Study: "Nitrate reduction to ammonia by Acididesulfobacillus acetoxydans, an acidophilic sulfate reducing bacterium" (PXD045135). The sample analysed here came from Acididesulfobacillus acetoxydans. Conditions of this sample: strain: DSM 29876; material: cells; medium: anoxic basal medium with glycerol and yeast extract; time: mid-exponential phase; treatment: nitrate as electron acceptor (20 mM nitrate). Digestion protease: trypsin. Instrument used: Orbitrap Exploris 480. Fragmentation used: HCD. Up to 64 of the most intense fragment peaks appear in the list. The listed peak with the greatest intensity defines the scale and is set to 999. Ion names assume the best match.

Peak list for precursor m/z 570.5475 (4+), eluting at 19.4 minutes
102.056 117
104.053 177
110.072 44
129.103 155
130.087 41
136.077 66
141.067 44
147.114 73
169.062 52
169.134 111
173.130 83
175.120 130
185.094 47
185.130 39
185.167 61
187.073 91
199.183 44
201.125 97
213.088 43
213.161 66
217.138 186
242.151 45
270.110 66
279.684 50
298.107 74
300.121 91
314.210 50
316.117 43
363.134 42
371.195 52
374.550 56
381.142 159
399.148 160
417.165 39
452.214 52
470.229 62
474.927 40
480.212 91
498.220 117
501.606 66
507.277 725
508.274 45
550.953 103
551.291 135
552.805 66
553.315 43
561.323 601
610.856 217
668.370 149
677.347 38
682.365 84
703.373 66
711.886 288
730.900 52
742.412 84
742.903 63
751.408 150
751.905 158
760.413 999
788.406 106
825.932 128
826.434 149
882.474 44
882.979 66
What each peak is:
a1 102.056
imm. M 104.053
imm. H 110.072
b2-H2O 169.062
TV-CO internal 173.130
y1 175.120
PS internal 185.094
VI-CO internal 185.167
b2 187.073
TV internal 201.125
VI internal 213.161
y4²⁺ 279.684
b3-H2O 298.107
PSD internal 300.121
TVI internal 314.210
b3 316.117
y9³⁺ 374.550
b4 417.165
y12³⁺ 474.927
b5-H2O 498.220
y13³⁺ 507.277
y14³⁺ 550.953
y14³⁺+i 551.291
y9-NH3²⁺ 552.805
y9²⁺ 561.323
y10²⁺ 610.856
y11²⁺ 668.370
y12-NH3²⁺ 703.373
y12²⁺ 711.886
y13-H2O²⁺ 751.408
y13-NH3²⁺ 751.905
y13²⁺ 760.413
y14²⁺ 825.932
y14²⁺+i 826.434
y15²⁺ 882.474
y15²⁺+i 882.979
Peptide: EGETVIMPSDVPHSLEARRR
Conf.: very strong
Also possible: none
Modifications: none
Chemical formula: C95H159N31O32S
Precursor mass error: +5.3 ppm
Bond coverage: 12 of 19
Protein match: Cupin domain protein (DEACI_0772, A0A8S0W3G4)
Residues: 82-101
Protein's organism: Acididesulfobacillus acetoxydans